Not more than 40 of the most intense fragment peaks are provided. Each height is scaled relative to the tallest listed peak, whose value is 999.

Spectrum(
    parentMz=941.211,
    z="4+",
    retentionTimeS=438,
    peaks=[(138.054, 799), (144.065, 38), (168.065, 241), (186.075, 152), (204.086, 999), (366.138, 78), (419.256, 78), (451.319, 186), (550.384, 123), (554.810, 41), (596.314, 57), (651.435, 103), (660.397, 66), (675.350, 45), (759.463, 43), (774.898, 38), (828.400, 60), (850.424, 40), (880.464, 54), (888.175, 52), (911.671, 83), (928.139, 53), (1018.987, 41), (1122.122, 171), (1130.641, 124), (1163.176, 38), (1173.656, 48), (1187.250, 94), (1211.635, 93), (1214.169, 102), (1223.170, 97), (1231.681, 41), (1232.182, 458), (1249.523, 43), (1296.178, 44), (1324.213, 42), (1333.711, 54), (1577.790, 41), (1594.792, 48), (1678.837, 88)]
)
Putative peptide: (tmtpro)-NLQVYN(HexNAc5Hex3)ATSNSLTVK(tmtpro)
Match confidence: 90%
Intensity explained: 70%; Taxon: Homo sapiens
Matched peaks: 451.319 = y1 +K(tmtpro) | 550.384 = y2 +V | 651.435 = y3 +T | 419.256 = b1 +(tmtpro)-N | 660.397 = b3 +LQ | 759.463 = b4 +V | 138.054 = ox HexNAc fragment | 144.065 = ox HexNAc fragment | 168.065 = ox HexNAc-2H2O | 186.075 = ox HexNAc-H2O | 204.086 = ox HexNAc | 366.138 = ox HexHexNAc | 1130.641 = Y0(2+) | 1232.182 = Y1(2+) | 1333.711 = Y2(2+)

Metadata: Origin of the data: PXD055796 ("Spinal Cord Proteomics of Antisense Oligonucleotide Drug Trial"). Sample origin: Homo sapiens. Sample conditions: run type: fraction series; material: spinal cord tissue; extract: high-pH reversed-phase peptide fraction; fraction: 05. Protease for the digest: trypsin. Instrument: Orbitrap Astral, HCD.